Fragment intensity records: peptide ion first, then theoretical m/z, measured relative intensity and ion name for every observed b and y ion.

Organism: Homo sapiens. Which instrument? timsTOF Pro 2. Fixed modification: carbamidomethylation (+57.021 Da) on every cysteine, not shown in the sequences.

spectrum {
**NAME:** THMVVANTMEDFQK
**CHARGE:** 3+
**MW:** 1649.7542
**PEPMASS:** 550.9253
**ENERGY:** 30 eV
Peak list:
239.114 : 51.4 = b2
275.171 : 52.4 = y2
370.154 : 14.2 = b3
422.240 : 47.1 = y3
469.223 : 30.5 = b4
537.267 : 87.8 = y4
568.291 : 59.5 = b5
639.328 : 70.2 = b6
641.311 : 33.1 = y11^2
666.309 : 100.0 = y5
753.371 : 38.7 = b7
797.350 : 65.9 = y6
854.419 : 33.8 = b8
898.398 : 27.5 = y7
1012.440 : 12.7 = y8
}

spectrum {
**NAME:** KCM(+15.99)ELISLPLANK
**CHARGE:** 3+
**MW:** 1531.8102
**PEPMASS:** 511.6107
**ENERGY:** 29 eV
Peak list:
339.651 : 41.5 = b5^2
396.193 : 77.9 = b6^2
445.277 : 8.5 = y4
542.330 : 100.0 = y5
565.211 : 75.1 = b4
655.414 : 30.6 = y6
678.295 : 39.4 = b5
693.860 : 49.1 = b12^2
742.446 : 13.0 = y7
791.379 : 39.7 = b6
878.411 : 33.3 = b7
991.495 : 33.0 = b8
}

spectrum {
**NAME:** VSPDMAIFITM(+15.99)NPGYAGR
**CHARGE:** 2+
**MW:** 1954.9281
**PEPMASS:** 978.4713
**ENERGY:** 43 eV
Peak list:
523.262 : 54.8 = y5
530.228 : 54.8 = b5
601.265 : 100.0 = b6
620.315 : 91.7 = y6
714.349 : 80.3 = b7
734.358 : 29.9 = y7
861.417 : 58.0 = b8
881.393 : 50.3 = y8
974.502 : 65.0 = b9
982.441 : 42.7 = y9
1075.549 : 58.0 = b10
1095.525 : 32.5 = y10
1242.594 : 68.8 = y11
1355.678 : 66.3 = y12
}

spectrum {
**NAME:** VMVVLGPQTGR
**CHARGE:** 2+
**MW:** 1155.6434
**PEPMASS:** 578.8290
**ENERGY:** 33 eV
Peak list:
231.116 : 10.0 = b2
330.185 : 31.2 = b3
333.188 : 5.4 = y3
429.253 : 20.4 = b4
461.247 : 7.5 = y4
542.337 : 6.0 = b5
558.299 : 21.7 = y5
599.359 : 11.9 = b6
615.321 : 100.0 = y6
728.405 : 45.1 = y7
827.473 : 28.9 = y8
925.518 : 4.6 = b9
926.542 : 12.3 = y9
1057.582 : 2.7 = y10
}

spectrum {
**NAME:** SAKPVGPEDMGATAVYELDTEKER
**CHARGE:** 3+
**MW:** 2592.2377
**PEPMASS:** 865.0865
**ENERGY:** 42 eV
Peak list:
304.162 : 100.0 = y2
432.257 : 72.1 = y3
445.733 : 92.1 = y7^2
483.293 : 80.0 = b5
510.254 : 76.9 = y8^2
535.253 : 98.9 = b11^2
540.314 : 57.4 = b6
561.299 : 71.0 = y4
591.786 : 58.4 = y9^2
621.295 : 94.2 = b13^2
641.320 : 52.6 = y10^2
656.814 : 75.8 = b14^2
662.347 : 78.4 = y5
676.838 : 45.3 = y11^2
766.409 : 17.4 = b8
777.374 : 65.8 = y6
852.401 : 93.2 = b17^2
881.436 : 75.2 = b9
890.458 : 43.7 = y7
1012.477 : 28.4 = b10
1019.500 : 27.4 = y8
1027.473 : 71.6 = y18^2
1154.044 : 41.1 = y21^2
1182.564 : 41.6 = y9
1241.583 : 70.5 = b13
1312.620 : 32.6 = b14
}

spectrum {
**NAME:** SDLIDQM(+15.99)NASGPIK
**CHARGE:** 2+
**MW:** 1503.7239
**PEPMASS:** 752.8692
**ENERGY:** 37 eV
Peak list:
316.150 : 100.0 = b3
357.250 : 61.9 = y3
414.271 : 40.6 = y4
429.234 : 53.6 = b4
501.303 : 77.3 = y5
544.261 : 37.5 = b5
572.340 : 10.0 = y6
686.383 : 37.8 = y7
819.355 : 38.1 = b7
833.419 : 47.4 = y8
933.398 : 30.9 = b8
961.477 : 37.5 = y9
1004.435 : 36.1 = b9
1076.504 : 44.3 = y10
1091.467 : 26.5 = b10
1148.489 : 34.0 = b11
1189.588 : 24.7 = y11
1358.626 : 17.5 = b13
}

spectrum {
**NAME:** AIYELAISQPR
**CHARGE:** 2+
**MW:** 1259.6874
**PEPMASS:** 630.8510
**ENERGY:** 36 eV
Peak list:
272.172 : 31.9 = y2
348.192 : 36.1 = b3
400.230 : 19.8 = y3
477.234 : 54.5 = b4
487.262 : 27.9 = y4
590.318 : 15.3 = b5
600.346 : 56.2 = y5
661.356 : 25.8 = b6
671.383 : 100.0 = y6
784.468 : 61.8 = y7
913.510 : 29.6 = y8
989.530 : 23.2 = b9
1076.573 : 32.3 = y9
}

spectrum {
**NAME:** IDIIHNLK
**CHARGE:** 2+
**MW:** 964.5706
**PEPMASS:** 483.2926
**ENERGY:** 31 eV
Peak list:
229.118 : 71.9 = b2
342.202 : 57.5 = b3
374.240 : 83.5 = y3
455.286 : 38.3 = b4
511.299 : 97.2 = y4
592.345 : 26.7 = b5
624.383 : 64.9 = y5
706.388 : 16.1 = b6
737.467 : 84.2 = y6
819.472 : 36.1 = b7
852.494 : 100.0 = y7
}

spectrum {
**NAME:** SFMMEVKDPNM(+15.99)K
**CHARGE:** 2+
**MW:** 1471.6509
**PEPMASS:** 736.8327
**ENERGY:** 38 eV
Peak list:
235.108 : 39.9 = b2
294.148 : 98.6 = y2
366.148 : 52.6 = b3
497.189 : 37.8 = b4
505.244 : 100.0 = y4
620.271 : 31.1 = y5
626.231 : 42.4 = b5
725.300 : 17.7 = b6
748.366 : 38.9 = y6
847.434 : 41.3 = y7
853.395 : 40.3 = b7
968.422 : 27.6 = b8
976.477 : 45.6 = y8
1107.517 : 33.6 = y9
1179.517 : 33.9 = b10
}

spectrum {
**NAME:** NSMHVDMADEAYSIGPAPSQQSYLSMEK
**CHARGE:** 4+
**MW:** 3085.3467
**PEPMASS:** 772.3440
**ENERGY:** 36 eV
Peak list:
407.196 : 60.7 = y3
494.228 : 75.3 = y4
601.234 : 81.7 = b11^2
649.308 : 98.9 = y11^2
684.277 : 82.3 = b6
684.827 : 100.0 = y12^2
726.282 : 70.9 = b13^2
761.864 : 58.1 = y14^2
811.335 : 60.7 = b15^2
815.317 : 65.0 = b7
857.407 : 29.0 = y7
886.355 : 63.4 = b8
985.466 : 46.2 = y8
1130.424 : 32.3 = b10
1200.557 : 25.3 = y10
1297.609 : 37.6 = y11
1451.557 : 63.4 = b13
}